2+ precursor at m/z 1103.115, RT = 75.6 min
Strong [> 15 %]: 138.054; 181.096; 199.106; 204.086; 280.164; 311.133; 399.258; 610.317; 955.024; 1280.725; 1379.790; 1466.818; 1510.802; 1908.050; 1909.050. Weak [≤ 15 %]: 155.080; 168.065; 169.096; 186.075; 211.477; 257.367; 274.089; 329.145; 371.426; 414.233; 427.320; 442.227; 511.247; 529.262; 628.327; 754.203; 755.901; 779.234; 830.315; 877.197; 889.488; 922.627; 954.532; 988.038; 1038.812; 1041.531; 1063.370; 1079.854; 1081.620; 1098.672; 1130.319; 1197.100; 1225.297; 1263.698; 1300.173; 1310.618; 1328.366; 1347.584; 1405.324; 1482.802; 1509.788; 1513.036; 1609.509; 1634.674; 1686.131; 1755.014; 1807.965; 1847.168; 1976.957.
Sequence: PTVPGSSISVPTAARTQGVPAVL (very likely, 90%)
Modifications: none
Calculated monoisotopic mass: 2204.2165 Da
Explained intensity: 43%
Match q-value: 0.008
Protein: Host cell factor 1 (HCFC1, P51610)
Measured neutral mass: 2204.215 Da
Ions assigned:
181.096	b2-H2O
199.106	b2
280.164	b3-H2O
329.145	internal PGSS
399.258	y4
442.227	internal PGSSI
529.262	internal PGSSIS
954.532	y20^2+
988.038	b21^2+
1263.698	y13-NH3
1280.725	y13
1379.790	y14
1466.818	y15
1908.050	y20
1909.050	y20 13C

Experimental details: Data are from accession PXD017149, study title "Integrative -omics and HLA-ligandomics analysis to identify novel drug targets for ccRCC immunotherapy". This sample is of Homo sapiens origin. Sample conditions: material: tumor tissue; clinical group: clear cell renal cell carcinoma; extract: HLA class II peptides (Tü39 and L243 immunoprecipitation). These are peptides measured without any protease digest. Acquisition: HCD on LTQ Orbitrap.